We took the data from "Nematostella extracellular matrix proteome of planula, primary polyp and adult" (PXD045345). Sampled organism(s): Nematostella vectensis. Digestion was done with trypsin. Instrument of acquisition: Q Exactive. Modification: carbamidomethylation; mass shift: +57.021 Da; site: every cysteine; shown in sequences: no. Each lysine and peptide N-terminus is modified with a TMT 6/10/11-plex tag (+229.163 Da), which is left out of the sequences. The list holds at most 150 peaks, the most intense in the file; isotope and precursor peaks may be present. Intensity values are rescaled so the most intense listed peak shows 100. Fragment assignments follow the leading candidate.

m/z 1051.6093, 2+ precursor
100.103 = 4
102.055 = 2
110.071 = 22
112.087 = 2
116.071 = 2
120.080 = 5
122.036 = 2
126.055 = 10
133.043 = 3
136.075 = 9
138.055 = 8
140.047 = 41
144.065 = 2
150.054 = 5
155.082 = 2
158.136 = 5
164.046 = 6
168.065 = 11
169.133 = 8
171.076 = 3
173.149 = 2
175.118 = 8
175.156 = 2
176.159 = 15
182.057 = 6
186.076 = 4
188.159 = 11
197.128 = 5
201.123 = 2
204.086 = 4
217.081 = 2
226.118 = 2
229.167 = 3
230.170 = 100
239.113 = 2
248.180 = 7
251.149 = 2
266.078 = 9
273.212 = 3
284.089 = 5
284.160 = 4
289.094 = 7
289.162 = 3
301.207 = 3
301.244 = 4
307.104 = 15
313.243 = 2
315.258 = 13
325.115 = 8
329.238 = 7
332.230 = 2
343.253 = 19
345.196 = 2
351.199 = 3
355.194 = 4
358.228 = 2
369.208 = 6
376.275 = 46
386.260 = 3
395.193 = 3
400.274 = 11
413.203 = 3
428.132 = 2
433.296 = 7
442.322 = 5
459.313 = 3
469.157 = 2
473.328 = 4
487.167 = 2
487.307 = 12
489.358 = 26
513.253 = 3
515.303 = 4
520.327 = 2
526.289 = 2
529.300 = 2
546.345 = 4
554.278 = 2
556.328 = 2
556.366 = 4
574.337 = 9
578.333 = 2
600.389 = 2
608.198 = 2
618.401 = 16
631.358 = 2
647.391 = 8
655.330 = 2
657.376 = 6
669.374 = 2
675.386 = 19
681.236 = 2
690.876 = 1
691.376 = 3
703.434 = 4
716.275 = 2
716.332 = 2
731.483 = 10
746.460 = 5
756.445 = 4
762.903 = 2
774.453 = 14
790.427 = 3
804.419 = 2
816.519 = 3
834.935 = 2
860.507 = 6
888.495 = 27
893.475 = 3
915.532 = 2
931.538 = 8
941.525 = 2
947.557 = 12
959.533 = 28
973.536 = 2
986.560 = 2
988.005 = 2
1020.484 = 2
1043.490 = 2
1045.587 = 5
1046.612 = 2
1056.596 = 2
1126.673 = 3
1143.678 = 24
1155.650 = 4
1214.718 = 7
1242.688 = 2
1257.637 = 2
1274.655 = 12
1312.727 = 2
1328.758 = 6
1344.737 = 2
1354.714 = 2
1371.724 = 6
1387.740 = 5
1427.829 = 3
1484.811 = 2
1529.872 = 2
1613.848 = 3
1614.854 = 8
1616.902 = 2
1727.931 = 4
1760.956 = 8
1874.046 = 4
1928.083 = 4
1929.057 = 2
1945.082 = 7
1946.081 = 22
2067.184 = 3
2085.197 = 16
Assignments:
376.275 y1 +K
489.358 y2 +L
618.401 y3 +E
731.483 y4 +I
947.557 y6 +SE
1143.678 y8 +PV
1214.718 y9 +A
1328.758 y10 +N
1427.829 y11 +V
343.253 b1 +L
400.274 b2 +G
487.307 b3 +S
574.337 b4 +S
675.386 b5 +T
774.453 b6 +V
888.495 b7 +N
959.533 b8 +A
1155.650 b10 +PV
1242.688 b11 +S
1371.724 b12 +E
1484.811 b13 +I
1613.848 b14 +E
600.389 y3-H2O
556.328 b4-H2O
657.376 b5-H2O
756.445 b6-H2O
941.525 b8-H2O
315.258 a1
459.313 a3
546.345 a4
647.391 a5
746.460 a6
860.507 a7
931.538 a8
284.160 int(PVS)
355.194 int(APVS)
413.203 int(PVSE)
526.289 int(PVSEI)
655.330 int(PVSEIE)
102.055 Imm-E
230.170 intact tag
Proposed peptide: LGSSTVNAPVSEIELK
Confidence: secure
PTMs: only the fixed ones; Calculated monoisotopic mass: 2101.2036 Da; Precursor error: +0.2 ppm; Explained intensity: 49%; Bonds covered: 14 of 15; Protein match: Rab GTPase-activating protein 1 (NEMVEDRAFT_v1g192360, A7SQA7); Taxon: Nematostella vectensis; Observed mass: 2101.204 Da; Cleavage: one end was not made by the enzyme; Stretches of unproven order: P9-V10